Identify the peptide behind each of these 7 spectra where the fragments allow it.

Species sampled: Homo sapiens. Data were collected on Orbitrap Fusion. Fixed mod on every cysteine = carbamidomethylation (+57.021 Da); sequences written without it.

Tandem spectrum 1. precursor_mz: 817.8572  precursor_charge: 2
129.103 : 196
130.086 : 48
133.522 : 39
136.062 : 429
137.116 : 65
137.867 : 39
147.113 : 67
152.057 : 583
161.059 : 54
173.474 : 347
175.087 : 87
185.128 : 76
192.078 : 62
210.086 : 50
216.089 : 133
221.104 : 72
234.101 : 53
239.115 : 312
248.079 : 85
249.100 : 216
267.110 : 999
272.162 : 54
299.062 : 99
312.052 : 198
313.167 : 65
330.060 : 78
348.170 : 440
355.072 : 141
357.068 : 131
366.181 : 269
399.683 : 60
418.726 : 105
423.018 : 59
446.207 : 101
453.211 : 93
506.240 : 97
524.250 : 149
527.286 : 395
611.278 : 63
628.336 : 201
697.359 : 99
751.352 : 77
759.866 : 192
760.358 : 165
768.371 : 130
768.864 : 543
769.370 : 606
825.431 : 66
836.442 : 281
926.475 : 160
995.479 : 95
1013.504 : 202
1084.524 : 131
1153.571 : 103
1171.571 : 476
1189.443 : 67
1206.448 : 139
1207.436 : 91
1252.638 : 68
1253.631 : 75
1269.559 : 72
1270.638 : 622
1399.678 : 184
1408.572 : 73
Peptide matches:
- HEVSASTQS(ph)TPASSR(+10): strong
- HEVSASTQST(ph)PASSR(+10): very weak
Assignments (top candidate): 185.128: y1, 239.115: a2, 249.100: b2-H2O, 267.110: b2, 272.162: y2, 348.170: b3-H2O, 366.181: b3, 453.211: b4, 506.240: b5-H2O, 524.250: b5, 527.286: y5, 611.278: b6, 628.336: y6, 697.359: y7-H3PO4, 768.864: p-H3PO4++, 769.370: p-H3PO4++ isotope, 926.475: y9-H3PO4, 1013.504: y10-H3PO4, 1084.524: y11-H3PO4, 1171.571: y12-H3PO4, 1269.559: y12, 1270.638: y13-H3PO4, 1399.678: y14-H3PO4

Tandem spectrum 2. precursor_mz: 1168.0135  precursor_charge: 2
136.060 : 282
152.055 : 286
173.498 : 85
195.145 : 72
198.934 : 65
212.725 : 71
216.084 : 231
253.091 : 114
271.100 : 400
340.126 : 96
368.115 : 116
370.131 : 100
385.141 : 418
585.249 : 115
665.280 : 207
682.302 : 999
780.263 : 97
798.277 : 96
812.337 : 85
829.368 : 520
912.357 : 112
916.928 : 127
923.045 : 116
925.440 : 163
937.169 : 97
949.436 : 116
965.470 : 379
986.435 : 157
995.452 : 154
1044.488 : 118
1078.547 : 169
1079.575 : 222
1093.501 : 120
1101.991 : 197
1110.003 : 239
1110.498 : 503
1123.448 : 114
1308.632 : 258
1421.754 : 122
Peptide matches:
- SGSSS(ph)PDSEITELK(+8)FPSINHD: weak
- SGSS(ph)SPDSEITELK(+8)FPSINHD: very weak
- SGS(ph)SSPDSEITELK(+8)FPSINHD: very weak
- S(ph)GSSSPDSEITELK(+8)FPSINHD: very weak
Assignments (top candidate): 253.091: y2-H2O, 271.100: y2, 368.115: y3-NH3, 385.141: y3, 585.249: y5, 665.280: y6-NH3, 682.302: y6, 812.337: y7-NH3, 829.368: y7, 916.928: y16-NH3++, 925.440: y16++, 965.470: y8, 1078.547: y9, 1308.632: y11, 1421.754: y12

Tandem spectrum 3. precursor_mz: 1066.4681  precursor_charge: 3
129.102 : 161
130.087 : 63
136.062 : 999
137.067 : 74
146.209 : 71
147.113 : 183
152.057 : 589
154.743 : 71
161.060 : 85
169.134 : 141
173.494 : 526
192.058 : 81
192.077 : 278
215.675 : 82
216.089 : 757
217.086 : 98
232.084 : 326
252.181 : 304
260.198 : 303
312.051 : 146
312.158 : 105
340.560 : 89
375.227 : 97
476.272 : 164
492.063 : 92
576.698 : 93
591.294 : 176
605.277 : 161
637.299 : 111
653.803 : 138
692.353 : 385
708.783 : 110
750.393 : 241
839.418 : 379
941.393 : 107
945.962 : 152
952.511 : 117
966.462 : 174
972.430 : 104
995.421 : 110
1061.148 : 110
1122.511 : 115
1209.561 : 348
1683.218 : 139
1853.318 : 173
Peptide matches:
- NKEQHLSENEPVDTNS(ph)DNNLFTDTDLK: moderate
- NKEQHLSENEPVDT(ph)NSDNNLFTDTDLK: very weak
Assignments (top candidate): 129.102: y1-H2O, 130.087: y1-NH3, 147.113: y1, 260.198: y2, 312.158: int PVD, 375.227: y3, 476.272: y4, 591.294: y5, 605.277: b10++, 637.299: b5, 653.803: b11++, 692.353: y6, 750.393: b6, 839.418: y7, 945.962: y17-H3PO4++, 952.511: y8, 966.462: b8, 1209.561: b10

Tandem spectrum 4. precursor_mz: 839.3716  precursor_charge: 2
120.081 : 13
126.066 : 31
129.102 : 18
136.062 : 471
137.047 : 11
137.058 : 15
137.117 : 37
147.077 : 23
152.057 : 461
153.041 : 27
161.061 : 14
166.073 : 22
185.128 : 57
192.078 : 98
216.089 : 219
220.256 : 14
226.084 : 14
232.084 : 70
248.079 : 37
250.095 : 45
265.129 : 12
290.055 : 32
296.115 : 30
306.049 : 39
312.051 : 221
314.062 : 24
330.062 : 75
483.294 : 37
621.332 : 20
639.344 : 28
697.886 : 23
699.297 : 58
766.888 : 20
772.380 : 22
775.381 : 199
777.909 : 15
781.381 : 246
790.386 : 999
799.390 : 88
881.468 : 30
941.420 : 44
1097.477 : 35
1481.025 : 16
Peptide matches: unknown

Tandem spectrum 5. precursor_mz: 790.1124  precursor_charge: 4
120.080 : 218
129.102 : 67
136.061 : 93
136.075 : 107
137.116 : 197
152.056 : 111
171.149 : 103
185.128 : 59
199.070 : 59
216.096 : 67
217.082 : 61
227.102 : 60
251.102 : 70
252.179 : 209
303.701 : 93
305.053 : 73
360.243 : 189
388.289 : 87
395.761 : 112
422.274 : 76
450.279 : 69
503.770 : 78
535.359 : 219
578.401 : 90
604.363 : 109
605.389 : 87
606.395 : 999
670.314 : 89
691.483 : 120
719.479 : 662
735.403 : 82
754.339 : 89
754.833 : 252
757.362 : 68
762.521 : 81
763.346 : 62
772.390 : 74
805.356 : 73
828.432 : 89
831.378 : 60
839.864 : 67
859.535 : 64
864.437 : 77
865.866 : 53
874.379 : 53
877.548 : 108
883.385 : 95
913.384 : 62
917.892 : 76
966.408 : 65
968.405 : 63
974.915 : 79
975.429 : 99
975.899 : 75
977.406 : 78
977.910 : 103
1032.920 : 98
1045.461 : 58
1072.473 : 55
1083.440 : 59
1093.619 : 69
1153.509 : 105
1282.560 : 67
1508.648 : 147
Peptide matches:
- R(+10)LAALALASSENSSS(ph)TPEECEEMSEK(+8)PK(+8): weak
- R(+10)LAALALASSENSS(ph)STPEECEEMSEK(+8)PK(+8): very weak
- R(+10)LAALALASSENSSST(ph)PEECEEMSEK(+8)PK(+8): very weak
Assignments (top candidate): 137.116: y1-H2O, 185.128: int LA, 199.070: int SE-H2O, 217.082: int SE, 227.102: int PE, 252.179: y2, 303.701: b6++, 360.243: b7++, 388.289: y3, 395.761: b8++, 422.274: b4, 535.359: b5, 578.401: a6, 604.363: y5, 606.395: b6, 691.483: a7, 719.479: b7, 735.403: y6, 754.833: y12++, 805.356: y13++, 839.864: y14-H3PO4++, 859.535: b9-H2O, 864.437: y7, 877.548: b9, 883.385: y15-H3PO4++, 1093.619: b11, 1153.509: y9, 1282.560: y10, 1508.648: y12

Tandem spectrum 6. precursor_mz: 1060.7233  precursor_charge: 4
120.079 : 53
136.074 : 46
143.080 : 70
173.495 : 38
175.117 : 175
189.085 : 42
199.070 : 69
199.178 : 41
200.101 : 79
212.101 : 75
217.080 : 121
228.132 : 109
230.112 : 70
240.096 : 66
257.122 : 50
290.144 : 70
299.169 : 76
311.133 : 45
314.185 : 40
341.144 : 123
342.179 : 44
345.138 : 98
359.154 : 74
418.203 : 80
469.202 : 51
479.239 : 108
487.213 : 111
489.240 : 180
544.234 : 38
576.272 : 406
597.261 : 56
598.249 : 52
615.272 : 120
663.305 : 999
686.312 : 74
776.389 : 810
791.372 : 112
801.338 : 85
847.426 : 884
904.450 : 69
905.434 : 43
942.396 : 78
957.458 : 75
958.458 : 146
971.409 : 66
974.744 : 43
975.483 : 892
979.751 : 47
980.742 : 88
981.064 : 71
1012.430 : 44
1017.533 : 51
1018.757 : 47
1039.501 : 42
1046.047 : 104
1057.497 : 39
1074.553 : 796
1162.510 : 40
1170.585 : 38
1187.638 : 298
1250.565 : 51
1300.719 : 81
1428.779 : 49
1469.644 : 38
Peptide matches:
- AASEQQADTSGGDS(ph)PKDES(ph)KPPFSYAQLIVQAISSAQDR: very weak
- AASEQQADTS(ph)GGDS(ph)PKDESKPPFSYAQLIVQAISSAQDR: very weak
- AASEQQADT(ph)SGGDS(ph)PKDESKPPFSYAQLIVQAISSAQDR: very weak
- AASEQQADTS(ph)GGDSPKDES(ph)KPPFSYAQLIVQAISSAQDR: very weak
Assignments (top candidate): 120.079: immonium F, 136.074: immonium Y, 143.080: b2, 175.117: y1, 189.085: int TS, 199.070: int SE-H2O, 200.101: int QA, 212.101: b3-H2O, 217.080: int SE, 228.132: int VQ, 230.112: b3, 257.122: int QQ, 290.144: y2, 299.169: int VQA, 341.144: b4-H2O, 342.179: int PPF, 345.138: int SEQ, 359.154: b4, 418.203: y3, 469.202: b5-H2O, 479.239: y9-H2O++, 487.213: b5, 489.240: y4, 576.272: y5, 597.261: b6-H2O, 598.249: b6-NH3, 615.272: b6, 663.305: y6, 686.312: b7, 776.389: y7, 801.338: b8, 847.426: y8, 958.458: y9-NH3, 971.409: b10-H2O, 975.483: y9, 1046.047: y19++, 1074.553: y10, 1187.638: y11, 1300.719: y12, 1428.779: y13

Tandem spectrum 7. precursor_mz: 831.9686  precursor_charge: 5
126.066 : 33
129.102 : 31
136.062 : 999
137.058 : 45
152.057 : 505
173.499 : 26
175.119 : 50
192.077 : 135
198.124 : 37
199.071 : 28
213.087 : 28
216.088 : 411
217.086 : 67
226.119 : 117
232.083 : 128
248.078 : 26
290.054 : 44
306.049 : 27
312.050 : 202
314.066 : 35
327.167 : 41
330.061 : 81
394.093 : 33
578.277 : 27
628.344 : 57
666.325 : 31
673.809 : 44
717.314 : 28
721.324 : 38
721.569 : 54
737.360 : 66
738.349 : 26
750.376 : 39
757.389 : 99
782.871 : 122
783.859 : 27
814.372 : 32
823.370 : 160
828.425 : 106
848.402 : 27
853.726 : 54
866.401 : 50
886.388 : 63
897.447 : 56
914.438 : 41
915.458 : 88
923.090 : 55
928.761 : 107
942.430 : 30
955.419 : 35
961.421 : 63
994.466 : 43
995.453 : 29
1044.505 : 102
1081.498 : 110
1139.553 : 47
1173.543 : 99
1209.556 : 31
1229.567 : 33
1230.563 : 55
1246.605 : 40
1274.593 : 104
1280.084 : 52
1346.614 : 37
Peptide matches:
- TDRVGVEASEETPQTSSSSARPGT(ph)PSDHQSQEASQFER: very weak
- TDRVGVEASEETPQTS(ph)SSSARPGTPSDHQSQEASQFER: very weak
- TDRVGVEASEETPQTSS(ph)SSARPGTPSDHQSQEASQFER: very weak
- TDRVGVEASEETPQTSSS(ph)SARPGTPSDHQSQEASQFER: very weak
Assignments (top candidate): 175.119: y1, 199.071: b2-H2O, 217.086: b2, 226.119: y3++, 327.167: int TPQ, 578.277: b11-H2O++, 628.344: b6, 666.325: y5, 673.809: y11++, 737.360: y6, 757.389: b7, 814.372: y14-H2O++, 823.370: y14++, 828.425: b8, 848.402: y7-H2O, 866.401: y7, 886.388: y24+++, 897.447: b9-H2O, 915.458: b9, 961.421: y26+++, 994.466: y8, 995.453: y8 isotope, 1044.505: b10, 1081.498: y9, 1173.543: b11, 1209.556: y10, 1229.567: y23-H3PO4++, 1246.605: a12, 1274.593: b12, 1280.084: y24-H3PO4++, 1346.614: y11